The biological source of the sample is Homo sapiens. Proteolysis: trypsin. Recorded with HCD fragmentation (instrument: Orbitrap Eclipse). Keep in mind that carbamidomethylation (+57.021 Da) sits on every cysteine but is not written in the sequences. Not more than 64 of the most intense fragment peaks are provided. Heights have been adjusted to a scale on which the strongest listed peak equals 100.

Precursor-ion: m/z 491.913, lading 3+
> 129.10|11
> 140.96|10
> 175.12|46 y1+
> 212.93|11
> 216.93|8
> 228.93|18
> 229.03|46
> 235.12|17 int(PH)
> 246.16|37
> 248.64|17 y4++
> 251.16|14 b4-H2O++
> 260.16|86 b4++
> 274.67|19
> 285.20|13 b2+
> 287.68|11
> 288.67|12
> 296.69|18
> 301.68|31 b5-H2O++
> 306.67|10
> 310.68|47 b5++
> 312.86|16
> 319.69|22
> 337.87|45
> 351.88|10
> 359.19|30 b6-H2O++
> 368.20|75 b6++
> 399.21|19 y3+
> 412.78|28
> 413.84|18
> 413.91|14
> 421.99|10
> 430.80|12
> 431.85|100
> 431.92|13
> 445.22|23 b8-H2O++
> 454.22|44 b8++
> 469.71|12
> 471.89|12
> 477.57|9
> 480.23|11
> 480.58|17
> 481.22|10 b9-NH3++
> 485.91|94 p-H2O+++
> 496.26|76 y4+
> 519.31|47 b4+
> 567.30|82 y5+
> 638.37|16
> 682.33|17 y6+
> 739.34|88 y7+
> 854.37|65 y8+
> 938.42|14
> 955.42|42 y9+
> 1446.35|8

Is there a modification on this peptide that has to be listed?
Yes, it has deamidation on N6.

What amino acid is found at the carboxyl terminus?
That is arginine (R).

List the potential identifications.
RKPHTN[Deamidated]GDAPSHR
Posterior probability: 99%
Other possibilities: none in contention